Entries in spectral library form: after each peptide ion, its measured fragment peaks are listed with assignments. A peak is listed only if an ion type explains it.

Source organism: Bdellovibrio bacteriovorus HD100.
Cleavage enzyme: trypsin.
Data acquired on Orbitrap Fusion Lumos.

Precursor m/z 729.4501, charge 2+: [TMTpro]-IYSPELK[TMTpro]
305.214, 39 [cleaved tag]; 390.303, 41 [a1+]; 418.298, 89 [b1+]; 451.319, 51 [y1+];
553.366, 7 [a2+]; 564.403, 27 [y2+]; 581.360, 49 [b2+]; 640.397, 8 [a3+];
650.381, 6 [b3-H2O+]; 668.393, 62 [b3+]; 693.447, 6 [y3+]; 720.443, 7 [p-H2O++];
790.498, 100 [y4+]; 866.496, 5 [a5+]; 877.532, 46 [y5+]; 894.488, 29 [b5+];
979.579, 5 [a6+]; 1007.573, 21 [b6+]; 1040.592, 49 [y6+]
Confidence: probable, 90%

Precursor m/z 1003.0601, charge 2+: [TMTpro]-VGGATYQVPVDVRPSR
305.214, 8 [cleaved tag]; 342.176, 2 [y3-NH3+]; 359.203, 18 [y3+]; 376.288, 9 [a1+];
404.283, 27 [b1+]; 461.305, 6 [b2+]; 515.305, 4 [y4+]; 518.326, 4 [b3+];
561.369, 4 [a4+]; 589.364, 10 [b4+]; 596.362, 6 [y5-H2O+]; 597.346, 17 [y5-NH3+];
614.372, 98 [y5+]; 690.409, 10 [b5+]; 712.376, 2 [y6-NH3+]; 729.399, 2 [y6+];
853.472, 8 [b6+]; 925.512, 57 [y8+]; 981.536, 31 [b7+]; 982.544, 33 [b7+ M+1];
994.555, 51 [p-NH3++]; 995.049, 100 [p-NH3++ M+1]; 1024.591, 2 [y9+]; 1052.606, 2 [a8+];
1080.600, 29 [b8+]; 1315.706, 2 [y11+]; 1316.711, 3 [y11+ M+1]; 1391.750, 23 [b11+];
1584.818, 2 [y15-NH3+]; 1601.824, 3 [y15+]; 1646.916, 2 [b13+]
Confidence: secure, 99%